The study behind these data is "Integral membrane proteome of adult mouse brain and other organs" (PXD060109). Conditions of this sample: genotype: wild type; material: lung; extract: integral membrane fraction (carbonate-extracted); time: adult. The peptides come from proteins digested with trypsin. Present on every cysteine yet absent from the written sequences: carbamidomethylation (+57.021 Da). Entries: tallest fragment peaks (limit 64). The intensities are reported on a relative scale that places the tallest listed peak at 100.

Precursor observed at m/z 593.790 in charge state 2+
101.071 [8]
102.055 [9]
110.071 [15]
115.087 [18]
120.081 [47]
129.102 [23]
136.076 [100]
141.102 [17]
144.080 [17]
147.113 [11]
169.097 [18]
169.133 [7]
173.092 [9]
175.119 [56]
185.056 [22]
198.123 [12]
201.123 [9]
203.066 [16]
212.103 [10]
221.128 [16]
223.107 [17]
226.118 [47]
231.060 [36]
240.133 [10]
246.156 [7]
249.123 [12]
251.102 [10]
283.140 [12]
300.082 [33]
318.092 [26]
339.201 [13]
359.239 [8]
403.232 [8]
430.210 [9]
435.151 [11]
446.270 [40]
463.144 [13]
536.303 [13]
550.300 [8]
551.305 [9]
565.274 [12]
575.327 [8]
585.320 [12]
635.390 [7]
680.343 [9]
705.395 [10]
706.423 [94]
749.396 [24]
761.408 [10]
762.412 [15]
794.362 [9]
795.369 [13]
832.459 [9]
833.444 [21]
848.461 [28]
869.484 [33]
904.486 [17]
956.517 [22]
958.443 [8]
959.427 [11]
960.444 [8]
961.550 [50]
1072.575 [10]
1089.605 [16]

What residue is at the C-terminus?
That is arginine (R).

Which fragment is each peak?
y1 +R (175.12); y2 +A (246.16); y3 +L (359.24); y4 +S (446.27); y6 +LF (706.42); y7 +Y (869.48); y8 +S (956.52); b2 +DD (231.06); b3 +S (318.09); y5-H2O (575.33); b3-H2O (300.08); b4-H2O (463.14); a2 (203.07); internal SL (201.12); internal SY-CO (223.11); internal SY (251.10); F immonium (120.08); Y immonium (136.08)

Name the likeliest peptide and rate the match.
DDSYLFSLAR 99%

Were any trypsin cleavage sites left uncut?
No site was missed.

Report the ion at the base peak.
The signal at m/z 136.076 corresponds to Y immonium, namely the immonium ion of tyrosine.